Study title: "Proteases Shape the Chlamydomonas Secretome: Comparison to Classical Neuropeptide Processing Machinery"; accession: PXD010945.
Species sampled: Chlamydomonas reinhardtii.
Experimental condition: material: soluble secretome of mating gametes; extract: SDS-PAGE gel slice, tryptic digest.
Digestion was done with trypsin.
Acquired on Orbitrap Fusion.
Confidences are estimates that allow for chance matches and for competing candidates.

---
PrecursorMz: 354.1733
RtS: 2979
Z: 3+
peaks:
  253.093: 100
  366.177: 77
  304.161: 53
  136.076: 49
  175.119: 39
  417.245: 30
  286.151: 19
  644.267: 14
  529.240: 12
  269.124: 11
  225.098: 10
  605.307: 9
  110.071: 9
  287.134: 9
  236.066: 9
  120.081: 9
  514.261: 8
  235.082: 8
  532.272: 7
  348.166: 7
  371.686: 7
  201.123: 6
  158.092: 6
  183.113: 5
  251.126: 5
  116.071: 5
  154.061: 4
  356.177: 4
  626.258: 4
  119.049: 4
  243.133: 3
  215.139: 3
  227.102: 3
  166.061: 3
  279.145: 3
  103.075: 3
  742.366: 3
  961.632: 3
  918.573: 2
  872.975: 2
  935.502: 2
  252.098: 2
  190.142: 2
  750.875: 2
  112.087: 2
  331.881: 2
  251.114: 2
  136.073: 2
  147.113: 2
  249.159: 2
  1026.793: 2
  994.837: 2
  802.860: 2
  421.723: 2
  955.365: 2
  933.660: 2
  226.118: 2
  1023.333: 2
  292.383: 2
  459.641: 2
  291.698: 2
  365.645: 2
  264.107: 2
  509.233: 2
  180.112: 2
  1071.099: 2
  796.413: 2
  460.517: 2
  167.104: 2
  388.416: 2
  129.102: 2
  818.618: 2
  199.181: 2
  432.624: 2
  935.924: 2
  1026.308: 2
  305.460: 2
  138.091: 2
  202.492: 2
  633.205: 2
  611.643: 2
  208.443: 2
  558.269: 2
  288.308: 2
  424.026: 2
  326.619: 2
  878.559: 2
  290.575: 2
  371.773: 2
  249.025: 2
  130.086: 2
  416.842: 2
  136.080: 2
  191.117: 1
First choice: DHLYDLER, probability 99%
Elemental formula: C46H69N13O16
Precursor mass error: -0.4 ppm
Intensity explained: 68%
Protein: Metal-dependent protein hydrolase (CHLRE_02g118900v5, A0A2K3E3H5)
Protein's organism: Chlamydomonas reinhardtii
Observed mass: 1059.498 Da
Order not shown by the fragments: D1-H2
Explained peaks:
110.071: immonium H
112.087: immonium R-NH3
136.076: immonium Y
158.092: y1-NH3
175.119: y1
215.139: int. LE-CO
225.098: a2
235.082: b2-H2O
243.133: int. LE
253.093: b2
286.151: y2-H2O
287.134: y2-NH3
304.161: y2
366.177: b3
417.245: y3
514.261: y4-H2O
529.240: b4
532.272: y4
626.258: b5-H2O
644.267: b5